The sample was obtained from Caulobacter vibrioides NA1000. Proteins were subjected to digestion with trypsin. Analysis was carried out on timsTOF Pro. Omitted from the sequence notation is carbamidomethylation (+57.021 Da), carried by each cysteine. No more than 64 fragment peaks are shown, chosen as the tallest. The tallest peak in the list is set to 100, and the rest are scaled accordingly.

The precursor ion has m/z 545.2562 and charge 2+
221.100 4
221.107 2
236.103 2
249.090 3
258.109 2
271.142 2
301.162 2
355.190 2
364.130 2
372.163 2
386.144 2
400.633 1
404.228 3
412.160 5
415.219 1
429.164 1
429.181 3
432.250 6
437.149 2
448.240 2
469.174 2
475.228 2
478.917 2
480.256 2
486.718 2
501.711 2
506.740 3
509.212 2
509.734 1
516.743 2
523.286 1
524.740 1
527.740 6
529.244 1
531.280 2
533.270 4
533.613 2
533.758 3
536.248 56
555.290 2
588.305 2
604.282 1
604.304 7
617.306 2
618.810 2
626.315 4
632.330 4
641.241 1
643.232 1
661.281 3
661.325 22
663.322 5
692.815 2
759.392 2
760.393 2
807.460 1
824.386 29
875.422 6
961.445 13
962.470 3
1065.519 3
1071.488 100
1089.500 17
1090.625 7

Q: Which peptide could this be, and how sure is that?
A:
* QHYGGDLSGR 99%

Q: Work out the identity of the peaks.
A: y4 432.250; y6 604.304; y7 661.325; y8 824.386; y9 961.445; b3 429.181; y3-H2O 301.162; b3-NH3 412.160; b4-NH3 469.174; precursor-H2O²⁺ 536.248; precursor 1089.500

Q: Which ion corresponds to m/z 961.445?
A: That peak, m/z 961.445, is y9: the last 9 residues (HYGGDLSGR), charge 1+.